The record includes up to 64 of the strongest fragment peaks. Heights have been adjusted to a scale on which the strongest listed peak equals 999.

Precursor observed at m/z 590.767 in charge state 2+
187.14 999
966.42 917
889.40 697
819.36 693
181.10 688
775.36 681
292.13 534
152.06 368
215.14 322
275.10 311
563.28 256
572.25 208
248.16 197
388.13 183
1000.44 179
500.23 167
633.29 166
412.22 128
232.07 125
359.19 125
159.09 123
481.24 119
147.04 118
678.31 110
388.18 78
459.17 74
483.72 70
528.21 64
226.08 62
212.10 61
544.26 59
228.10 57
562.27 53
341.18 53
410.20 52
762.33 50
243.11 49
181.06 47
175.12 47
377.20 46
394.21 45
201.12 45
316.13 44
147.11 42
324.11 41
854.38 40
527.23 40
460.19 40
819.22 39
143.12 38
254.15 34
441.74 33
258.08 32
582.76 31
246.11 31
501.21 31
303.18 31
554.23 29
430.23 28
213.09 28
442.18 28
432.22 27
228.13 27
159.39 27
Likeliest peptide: YQNPDWETK (high)
Modified residues: none
Explained intensity: 36%
Protein: Probable mitochondrial pyruvate carrier 2 (mpc-2, O01578)
Taxon: Caenorhabditis elegans
Precursor neutral mass: 1179.519 Da
Stretches of unproven order: Y1-Q2
Assigned peaks:
147.11,y1
159.09,immonium W
248.16,y2
275.10,b2-NH3
292.13,b2
359.19,y3-H2O
377.20,y3
388.18,y6 2+
500.23,y8-H2O 2+
528.21,int(PDWE)
563.28,y4
678.31,y5
775.36,y6
889.40,y7
1000.44,y8-NH3

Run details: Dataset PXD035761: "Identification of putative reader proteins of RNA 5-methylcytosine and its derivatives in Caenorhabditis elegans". The sample analysed here came from Caenorhabditis elegans. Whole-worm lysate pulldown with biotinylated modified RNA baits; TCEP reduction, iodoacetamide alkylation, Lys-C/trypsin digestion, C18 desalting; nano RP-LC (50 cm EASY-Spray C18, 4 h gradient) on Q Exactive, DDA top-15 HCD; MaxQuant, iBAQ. Conditions of this sample: material: whole worm lysate, RNA bait pulldown; time: gravid adult; medium: NGM plates with E. coli HB101. Protein cleavage by trypsin. The instrument used was Q Exactive. Note that fragments of known charge are reported as if singly charged.